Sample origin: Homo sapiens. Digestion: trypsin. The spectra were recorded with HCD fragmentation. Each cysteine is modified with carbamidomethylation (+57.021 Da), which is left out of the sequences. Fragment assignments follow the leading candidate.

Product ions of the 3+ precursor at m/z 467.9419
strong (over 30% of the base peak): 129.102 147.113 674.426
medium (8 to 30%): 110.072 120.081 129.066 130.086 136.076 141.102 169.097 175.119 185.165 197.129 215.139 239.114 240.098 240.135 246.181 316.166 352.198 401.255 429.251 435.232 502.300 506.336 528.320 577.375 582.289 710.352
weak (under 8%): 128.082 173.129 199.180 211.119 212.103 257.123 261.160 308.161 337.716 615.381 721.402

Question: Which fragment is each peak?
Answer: 147.113 [y1], 246.181 [y2], 506.336 [y4], 577.375 [y5], 674.426 [y6], 337.716 [y6++], 257.123 [b2], 129.102 [y1-H2O], 130.086 [y1-NH3], 239.114 [b2-H2O], 240.098 [b2-NH3], 352.198 [b3-H2O], 582.289 [b5-H2O], 316.166 [internal-PAF], 429.251 [internal-PAFL], 528.320 [internal-PAFLV], 120.081 [imm(F)]

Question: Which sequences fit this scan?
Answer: QQLTEKPAFLVK, probability 99%